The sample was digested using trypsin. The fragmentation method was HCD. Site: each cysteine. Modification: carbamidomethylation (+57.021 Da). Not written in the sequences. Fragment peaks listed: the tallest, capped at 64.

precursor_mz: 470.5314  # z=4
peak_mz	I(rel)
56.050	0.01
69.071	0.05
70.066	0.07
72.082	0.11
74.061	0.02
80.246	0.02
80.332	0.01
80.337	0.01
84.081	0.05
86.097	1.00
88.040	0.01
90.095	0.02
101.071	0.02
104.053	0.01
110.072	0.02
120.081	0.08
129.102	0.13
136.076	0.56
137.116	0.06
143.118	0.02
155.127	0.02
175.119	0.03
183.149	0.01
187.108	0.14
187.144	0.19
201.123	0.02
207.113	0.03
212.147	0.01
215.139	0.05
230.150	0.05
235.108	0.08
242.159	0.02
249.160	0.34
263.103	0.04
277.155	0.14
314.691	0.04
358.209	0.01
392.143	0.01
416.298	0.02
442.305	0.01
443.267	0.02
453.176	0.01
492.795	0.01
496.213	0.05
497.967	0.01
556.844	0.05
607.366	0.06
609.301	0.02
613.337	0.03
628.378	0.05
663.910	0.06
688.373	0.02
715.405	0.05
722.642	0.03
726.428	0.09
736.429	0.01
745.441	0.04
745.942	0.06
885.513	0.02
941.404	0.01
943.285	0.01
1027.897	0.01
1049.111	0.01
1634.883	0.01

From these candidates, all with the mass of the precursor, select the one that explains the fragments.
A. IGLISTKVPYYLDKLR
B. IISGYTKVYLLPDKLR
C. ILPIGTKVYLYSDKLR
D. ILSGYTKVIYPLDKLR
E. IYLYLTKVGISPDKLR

IYLYLTKVGISPDKLR, option E.

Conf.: near certain, 99%
Explained peaks: y1 (175.119), y3 (416.298), y5 (628.378), y5 2+ (314.691), y6 (715.405), y6 2+ (358.209), y8 (885.513), y9 2+ (492.795), y10 2+ (556.844), y11 2+ (607.366), y12 2+ (663.910), y13 2+ (745.441), b2 (277.155), y13-H2O 2+ (736.429), a2 (249.160), internal-LT-CO (187.144), internal-IS (201.123), internal-LT (215.139), internal-TK (230.150), internal-LTKV (442.305), imm P (70.066), imm V (72.082), imm T (74.061), imm K-NH3 (84.081), imm L/I (86.097), imm D (88.040), imm Y (136.076), y13 2+ M+1 (745.942)